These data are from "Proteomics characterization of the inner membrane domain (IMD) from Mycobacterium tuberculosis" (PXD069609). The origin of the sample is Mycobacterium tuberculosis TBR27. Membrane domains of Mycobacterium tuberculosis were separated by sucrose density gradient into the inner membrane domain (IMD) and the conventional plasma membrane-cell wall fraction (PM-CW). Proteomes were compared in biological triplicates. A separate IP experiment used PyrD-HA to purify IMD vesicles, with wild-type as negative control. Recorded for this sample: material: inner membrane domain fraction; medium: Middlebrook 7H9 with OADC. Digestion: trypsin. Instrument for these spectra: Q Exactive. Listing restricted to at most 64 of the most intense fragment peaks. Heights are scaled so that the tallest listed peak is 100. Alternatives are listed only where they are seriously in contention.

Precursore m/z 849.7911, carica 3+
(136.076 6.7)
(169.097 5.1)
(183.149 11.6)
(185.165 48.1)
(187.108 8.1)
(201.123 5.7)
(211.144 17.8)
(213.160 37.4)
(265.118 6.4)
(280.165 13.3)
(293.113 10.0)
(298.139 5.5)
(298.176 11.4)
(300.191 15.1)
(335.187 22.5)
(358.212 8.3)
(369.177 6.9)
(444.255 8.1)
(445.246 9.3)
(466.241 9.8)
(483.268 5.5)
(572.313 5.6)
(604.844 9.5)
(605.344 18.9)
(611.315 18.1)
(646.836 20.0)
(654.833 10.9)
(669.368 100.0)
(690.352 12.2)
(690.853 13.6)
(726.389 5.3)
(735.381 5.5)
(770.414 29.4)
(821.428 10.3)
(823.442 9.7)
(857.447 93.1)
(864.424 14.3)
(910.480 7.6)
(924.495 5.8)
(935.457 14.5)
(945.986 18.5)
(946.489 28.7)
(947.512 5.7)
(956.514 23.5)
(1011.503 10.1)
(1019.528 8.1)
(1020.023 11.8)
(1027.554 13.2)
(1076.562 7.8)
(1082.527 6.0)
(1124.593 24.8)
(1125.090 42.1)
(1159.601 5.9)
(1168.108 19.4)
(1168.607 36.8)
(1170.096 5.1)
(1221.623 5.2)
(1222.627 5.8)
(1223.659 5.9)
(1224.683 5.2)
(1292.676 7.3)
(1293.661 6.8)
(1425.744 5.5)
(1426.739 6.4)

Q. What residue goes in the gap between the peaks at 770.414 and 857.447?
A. Gap of 87.033 observed, consistent with residue mass 87.032 for serine (S).

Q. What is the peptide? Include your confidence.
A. {"VLSPLFPRPDTPAEAVSTPQTRPA": "99%"}

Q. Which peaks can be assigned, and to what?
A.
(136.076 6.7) [?]
(169.097 5.1) [y2-H2O]
(183.149 11.6) [int PL-CO]
(185.165 48.1) [a2]
(187.108 8.1) [y2]
(201.123 5.7) [int LS]
(211.144 17.8) [int PL]
(213.160 37.4) [b2]
(265.118 6.4) [?]
(280.165 13.3) [int LSP-H2O]
(293.113 10.0) [?]
(298.139 5.5) [int PAE]
(298.176 11.4) [int LSP]
(300.191 15.1) [b3]
(335.187 22.5) [y6 2+]
(358.212 8.3) [int PLF]
(369.177 6.9) [int PAEA]
(444.255 8.1) [y4]
(445.246 9.3) [int SPLF]
(466.241 9.8) [int PRPD]
(483.268 5.5) [int PQTR]
(572.313 5.6) [y5]
(604.844 9.5) [?]
(605.344 18.9) [?]
(611.315 18.1) [?]
(646.836 20.0) [?]
(654.833 10.9) [?]
(669.368 100.0) [y6]
(690.352 12.2) [?]
(690.853 13.6) [?]
(726.389 5.3) [?]
(735.381 5.5) [?]
(770.414 29.4) [y7]
(821.428 10.3) [?]
(823.442 9.7) [?]
(857.447 93.1) [y8]
(864.424 14.3) [?]
(910.480 7.6) [?]
(924.495 5.8) [?]
(935.457 14.5) [?]
(945.986 18.5) [y18 2+]
(946.489 28.7) [y18 2+ 13C]
(947.512 5.7) [?]
(956.514 23.5) [y9]
(1011.503 10.1) [?]
(1019.528 8.1) [y19 2+]
(1020.023 11.8) [y19 2+ 13C]
(1027.554 13.2) [y10]
(1076.562 7.8) [?]
(1082.527 6.0) [?]
(1124.593 24.8) [y21 2+]
(1125.090 42.1) [y21 2+ 13C]
(1159.601 5.9) [y22-NH3 2+]
(1168.108 19.4) [y22 2+]
(1168.607 36.8) [y22 2+ 13C]
(1170.096 5.1) [?]
(1221.623 5.2) [?]
(1222.627 5.8) [?]
(1223.659 5.9) [?]
(1224.683 5.2) [?]
(1292.676 7.3) [?]
(1293.661 6.8) [?]
(1425.744 5.5) [y14]
(1426.739 6.4) [y14 13C]

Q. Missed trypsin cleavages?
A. Missed sites: 0.

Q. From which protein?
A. Alpha/beta hydrolase (A4S10_01271, A0A045JX18), residues 252 to 275; it is shared, with other genes numbering 1.

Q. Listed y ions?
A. y2, y4, y5, y6, y7, y8, y9, y10, y14, y18, y19, y21 and y22.